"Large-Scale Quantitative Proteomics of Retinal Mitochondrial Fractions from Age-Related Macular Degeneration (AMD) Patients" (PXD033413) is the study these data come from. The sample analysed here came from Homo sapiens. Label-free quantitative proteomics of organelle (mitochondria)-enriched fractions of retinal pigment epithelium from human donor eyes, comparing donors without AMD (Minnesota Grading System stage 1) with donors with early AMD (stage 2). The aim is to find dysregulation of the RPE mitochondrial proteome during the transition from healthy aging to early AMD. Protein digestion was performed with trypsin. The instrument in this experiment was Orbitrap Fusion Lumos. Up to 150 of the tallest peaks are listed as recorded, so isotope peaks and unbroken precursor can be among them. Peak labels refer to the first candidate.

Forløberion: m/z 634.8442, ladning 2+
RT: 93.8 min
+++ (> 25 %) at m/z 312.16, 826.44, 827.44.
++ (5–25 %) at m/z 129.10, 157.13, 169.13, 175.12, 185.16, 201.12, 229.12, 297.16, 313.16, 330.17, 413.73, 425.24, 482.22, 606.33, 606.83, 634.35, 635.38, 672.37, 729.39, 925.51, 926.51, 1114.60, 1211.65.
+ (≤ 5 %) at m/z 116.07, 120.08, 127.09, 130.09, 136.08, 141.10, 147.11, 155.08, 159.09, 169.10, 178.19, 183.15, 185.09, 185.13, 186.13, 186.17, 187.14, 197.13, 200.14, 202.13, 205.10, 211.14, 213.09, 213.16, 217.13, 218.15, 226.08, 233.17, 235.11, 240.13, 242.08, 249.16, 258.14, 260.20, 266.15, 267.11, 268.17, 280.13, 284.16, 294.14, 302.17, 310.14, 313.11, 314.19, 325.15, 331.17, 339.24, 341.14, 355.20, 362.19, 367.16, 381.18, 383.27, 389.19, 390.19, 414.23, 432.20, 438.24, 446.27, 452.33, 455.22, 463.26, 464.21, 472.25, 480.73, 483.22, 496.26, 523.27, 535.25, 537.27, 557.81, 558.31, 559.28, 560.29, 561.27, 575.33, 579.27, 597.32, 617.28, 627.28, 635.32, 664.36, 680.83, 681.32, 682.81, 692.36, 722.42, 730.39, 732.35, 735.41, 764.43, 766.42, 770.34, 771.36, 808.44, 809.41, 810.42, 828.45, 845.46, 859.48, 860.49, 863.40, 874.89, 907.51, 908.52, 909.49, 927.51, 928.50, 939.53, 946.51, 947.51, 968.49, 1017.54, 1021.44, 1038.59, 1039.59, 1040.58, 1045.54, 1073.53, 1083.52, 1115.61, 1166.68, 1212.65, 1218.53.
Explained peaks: y(1) +R (175.12); y(4) +PAE (472.25); y(5) +S (559.28); y(6) +L (672.37); y(7) +G (729.39); y(8) +P (826.44); y(8)++ (413.73); y(9) +I (939.53); y(10) +T (1040.58); b(2) +DL (229.12); b(3) +T (330.17); b(6) +IPG (597.32); y(4)-NH3 (455.22); y(8)-H2O (808.44); y(8)-NH3 (809.41); b(3)-H2O (312.16); b(4)-H2O (425.24); a(2) (201.12); a(3) (302.17); int PG-CO (127.09); int PA-CO (141.10); int PG (155.08); int PA (169.10); int IP-CO (183.15); int SP (185.09); int IP (211.14); int GLS-H2O (240.13); int GLS (258.14); int IPG (268.17); int PGLS (355.20); a(2) isotope (202.13); b(3)-H2O isotope (313.16); b(3) isotope (331.17); y(8)++ isotope (414.23); y(5) isotope (560.29); y(7) isotope (730.39); y(8)-NH3 isotope (810.42); y(8) isotope (827.44); y(8) 2nd isotope (828.45)
Best hit: DLTIPGLSPAER
Chance of being right: 0.99
Formula: C55H93N15O19; Precursor mass error: -2.7 ppm; Intensity explained: 51%; From protein: Acyl-CoA dehydrogenase family member 11 (ACAD11, Q709F0); Position in protein: 131-142; Measured neutral mass: 1267.674 Da; Stretches of unproven order: D1-L2, P9-E11